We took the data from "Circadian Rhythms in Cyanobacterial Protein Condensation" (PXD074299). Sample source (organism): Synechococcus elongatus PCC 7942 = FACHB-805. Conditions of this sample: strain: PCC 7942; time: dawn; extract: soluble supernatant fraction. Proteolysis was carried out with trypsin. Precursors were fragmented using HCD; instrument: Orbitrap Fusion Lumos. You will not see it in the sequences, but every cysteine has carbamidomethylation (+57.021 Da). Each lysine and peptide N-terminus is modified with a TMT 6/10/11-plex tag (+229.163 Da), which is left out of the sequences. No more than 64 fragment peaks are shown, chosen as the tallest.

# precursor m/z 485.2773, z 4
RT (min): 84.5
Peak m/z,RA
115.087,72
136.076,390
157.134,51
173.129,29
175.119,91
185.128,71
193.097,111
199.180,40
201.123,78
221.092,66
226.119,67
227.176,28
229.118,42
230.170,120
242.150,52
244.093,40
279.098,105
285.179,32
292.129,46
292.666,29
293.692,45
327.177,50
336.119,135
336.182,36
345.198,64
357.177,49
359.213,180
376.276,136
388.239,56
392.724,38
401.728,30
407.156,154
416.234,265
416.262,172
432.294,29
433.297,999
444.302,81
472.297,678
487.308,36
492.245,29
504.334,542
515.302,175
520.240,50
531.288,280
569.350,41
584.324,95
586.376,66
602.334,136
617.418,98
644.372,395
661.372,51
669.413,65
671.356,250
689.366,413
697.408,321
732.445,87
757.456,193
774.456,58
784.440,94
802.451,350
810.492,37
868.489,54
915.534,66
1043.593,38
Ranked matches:
#1 DAVSSLIAGYDLAGK [firm]
Modified residues: only the fixed ones | Molecular formula: C81[13C]8H146N18[15N]2O27 | Calculated monoisotopic mass: 1937.0875 Da | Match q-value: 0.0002 | From protein: Allophycocyanin, beta subunit (apcF, O50209) | Taxon: Synechococcus elongatus | Residues the ladder does not order: A8-G9
Fragment ions:
y1: 376.276
y2: 433.297
y3: 504.334
y4: 617.418
y5: 732.445
b1: 345.198
b2: 416.234
b3: 515.302
b4: 602.334
b5: 689.366
b6: 802.451
b7: 915.534
b9: 1043.593
b4-H2O: 584.324
b5-H2O: 671.356
b6-H2O: 784.440
a2: 388.239
a3: 487.308
a5: 661.372
a6: 774.456
internal IA-CO: 157.134
internal SL-CO: 173.129
internal IA: 185.128
internal GY-CO: 193.097
internal LI-CO: 199.180
internal SL: 201.123
internal GY: 221.092
internal LI: 227.176
internal DL: 229.118
internal IAG: 242.150
internal YD: 279.098
internal AGY: 292.129
internal GYD: 336.119
internal DLAG: 357.177
internal AGYD: 407.156
imm Y: 136.076
intact tag: 230.170
Probable co-eluting peptide: ELPQILDQLR (3+), giving y1 175.119, y3 416.262, b2 472.297, y4 531.288, b3 569.350, y5 644.372, b4 697.408, y6 757.456, b5 810.492